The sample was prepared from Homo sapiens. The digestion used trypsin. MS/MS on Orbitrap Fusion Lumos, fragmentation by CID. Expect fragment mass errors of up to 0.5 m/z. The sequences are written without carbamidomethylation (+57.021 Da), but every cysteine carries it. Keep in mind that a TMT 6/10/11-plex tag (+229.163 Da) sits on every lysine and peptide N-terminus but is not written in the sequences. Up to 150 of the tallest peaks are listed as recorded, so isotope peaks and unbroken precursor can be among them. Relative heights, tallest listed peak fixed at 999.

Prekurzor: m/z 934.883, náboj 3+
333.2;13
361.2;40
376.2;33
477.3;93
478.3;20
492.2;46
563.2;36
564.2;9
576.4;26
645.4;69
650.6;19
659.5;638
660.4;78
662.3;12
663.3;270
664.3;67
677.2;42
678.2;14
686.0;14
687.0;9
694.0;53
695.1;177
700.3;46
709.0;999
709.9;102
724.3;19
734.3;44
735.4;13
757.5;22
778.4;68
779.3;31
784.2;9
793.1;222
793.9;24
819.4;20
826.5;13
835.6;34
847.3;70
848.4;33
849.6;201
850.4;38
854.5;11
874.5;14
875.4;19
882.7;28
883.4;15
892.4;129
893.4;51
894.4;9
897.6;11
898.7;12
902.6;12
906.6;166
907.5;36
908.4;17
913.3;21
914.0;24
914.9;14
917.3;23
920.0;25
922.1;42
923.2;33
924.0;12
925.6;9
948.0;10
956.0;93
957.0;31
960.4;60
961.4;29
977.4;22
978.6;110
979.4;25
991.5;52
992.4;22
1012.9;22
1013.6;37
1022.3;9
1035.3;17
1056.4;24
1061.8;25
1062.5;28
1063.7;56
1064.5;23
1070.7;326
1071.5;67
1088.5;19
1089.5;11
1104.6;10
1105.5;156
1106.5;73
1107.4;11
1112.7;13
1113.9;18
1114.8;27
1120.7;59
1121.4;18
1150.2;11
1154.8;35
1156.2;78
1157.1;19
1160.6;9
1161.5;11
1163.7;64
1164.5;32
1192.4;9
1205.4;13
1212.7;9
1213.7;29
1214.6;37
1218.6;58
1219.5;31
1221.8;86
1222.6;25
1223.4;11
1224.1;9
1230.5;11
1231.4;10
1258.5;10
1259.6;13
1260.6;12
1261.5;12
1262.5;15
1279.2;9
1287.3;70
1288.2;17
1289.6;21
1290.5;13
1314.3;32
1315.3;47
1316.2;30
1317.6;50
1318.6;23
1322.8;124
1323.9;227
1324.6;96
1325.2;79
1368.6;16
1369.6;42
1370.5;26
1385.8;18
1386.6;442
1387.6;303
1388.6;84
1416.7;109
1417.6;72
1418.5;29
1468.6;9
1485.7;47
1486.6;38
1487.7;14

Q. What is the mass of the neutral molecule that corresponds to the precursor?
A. Multiplying (m/z − 1.00728) by 3 gives a neutral mass of 2801.627 Da.

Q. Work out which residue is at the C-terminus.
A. Lysine, i.e. K.

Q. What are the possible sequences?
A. MMANGILKVPAINVNDSVTK (0.99)

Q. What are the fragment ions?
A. y1 = 376.2 | y2 = 477.3 | y3 = 576.4 | y4 = 663.3 | y5 = 778.4 | y6 = 892.4 | y7 = 991.5 | y8 = 1105.5 | y9 = 1218.6 | y10 = 1289.6 | y11 = 1386.6 | y11++ = 694.0 | y13++ = 922.1 | y14++ = 978.6 | y16++ = 1063.7 | y17++ = 1120.7 | y18++ = 1156.2 | y19++ = 1221.8 | b1 = 361.2 | b2 = 492.2 | b3 = 563.2 | b4 = 677.2 | b5 = 734.3 | b6 = 847.3 | b7 = 960.4 | b8++ = 659.5 | b9 = 1416.7 | b9++ = 709.0 | b10++ = 757.5 | b11++ = 793.1 | b12++ = 849.6 | b13++ = 906.6 | b14++ = 956.0 | b16++ = 1070.7 | b18++ = 1163.7 | y2 M+1 = 478.3 | b3 M+1 = 564.2 | y4 M+1 = 664.3 | b4 M+1 = 678.2 | b5 M+1 = 735.4 | y5 M+1 = 779.3 | b6 M+1 = 848.4 | y6 M+1 = 893.4 | b7 M+1 = 961.4 | y7 M+1 = 992.4 | y8 M+1 = 1106.5 | y9 M+1 = 1219.5 | y10 M+1 = 1290.5 | y11 M+1 = 1387.6 | b9 M+1 = 1417.6

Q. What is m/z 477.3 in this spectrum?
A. m/z 477.3 represents y2, namely the last 2 residues (TK), charge 1+.

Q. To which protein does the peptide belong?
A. Adenosylhomocysteinase (AHCY, P23526), residues 167 to 186.

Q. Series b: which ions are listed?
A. b1, b2, b3, b4, b5, b6, b7, b8, b9, b10, b11, b12, b13, b14, b16 and b18.

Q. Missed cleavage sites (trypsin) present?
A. Total missed: 1 (after K8).